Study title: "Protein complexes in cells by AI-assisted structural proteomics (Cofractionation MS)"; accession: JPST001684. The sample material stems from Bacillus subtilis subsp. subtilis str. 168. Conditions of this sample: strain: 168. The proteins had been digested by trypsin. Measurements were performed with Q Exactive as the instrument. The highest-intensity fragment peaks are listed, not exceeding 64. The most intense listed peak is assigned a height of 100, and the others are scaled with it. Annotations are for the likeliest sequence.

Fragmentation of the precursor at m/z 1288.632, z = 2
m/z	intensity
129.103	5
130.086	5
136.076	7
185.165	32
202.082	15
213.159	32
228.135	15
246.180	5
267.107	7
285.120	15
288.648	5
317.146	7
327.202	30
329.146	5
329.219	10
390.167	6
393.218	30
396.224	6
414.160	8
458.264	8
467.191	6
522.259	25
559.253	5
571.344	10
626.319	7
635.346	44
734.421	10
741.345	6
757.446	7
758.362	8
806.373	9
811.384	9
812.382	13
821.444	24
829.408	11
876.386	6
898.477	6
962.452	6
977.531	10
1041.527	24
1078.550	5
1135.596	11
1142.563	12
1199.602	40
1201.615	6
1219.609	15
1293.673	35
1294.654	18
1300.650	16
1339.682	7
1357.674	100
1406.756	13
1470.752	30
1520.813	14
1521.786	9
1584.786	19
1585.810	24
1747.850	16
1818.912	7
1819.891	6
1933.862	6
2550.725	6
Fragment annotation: 246.180 y2 +VK, 393.218 y3 +M[Oxidation], 522.259 y4 +E, 635.346 y5 +L, 734.421 y6 +V, 821.444 y7 +S, 1041.527 y9 +GY, 1142.563 y10 +T, 1199.602 y11 +G, 1300.650 y12 +T, 1357.674 y13 +G, 1470.752 y14 +L, 1584.786 y15 +N, 1747.850 y16 +Y, 1818.912 y17 +A, 213.159 b2 +VL, 327.202 b3 +N, 758.362 b8, 829.408 b9 +A, 1219.609 b12 +YNL, 129.103 y1-H2O, 130.086 y1-NH3, 329.219 y3-CH4SO, 458.264 y4-CH4SO, 571.344 y5-CH4SO, 757.446 y7-CH4SO, 977.531 y9-CH4SO, 1135.596 y11-CH4SO, 1293.673 y13-CH4SO, 1339.682 y13-H2O, 1406.756 y14-CH4SO, 396.224 b4-H2O, 626.319 b7-NH3, 741.345 b8-NH3, 811.384 b9-H2O, 812.382 b9-NH3, 185.165 a2, 202.082 internal-NS, 228.135 internal-LN, 317.146 internal-STGA, 390.167 internal-LEM[Oxidation], 136.076 imm(Y)
Ranked matches:
1. VLNSTGADAYNLGTGTGYSVLEM[Oxidation]VK	secure
Mods: oxidation on M23; Molecular formula: C111H178N28O40S; Monoisotopic mass: 2575.2476 Da; Backbone bonds with an ion: 17 of 24; Protein match: UDP-glucose 4-epimerase (galE, P55180); Location: 249-273; Observed mass: 2575.249 Da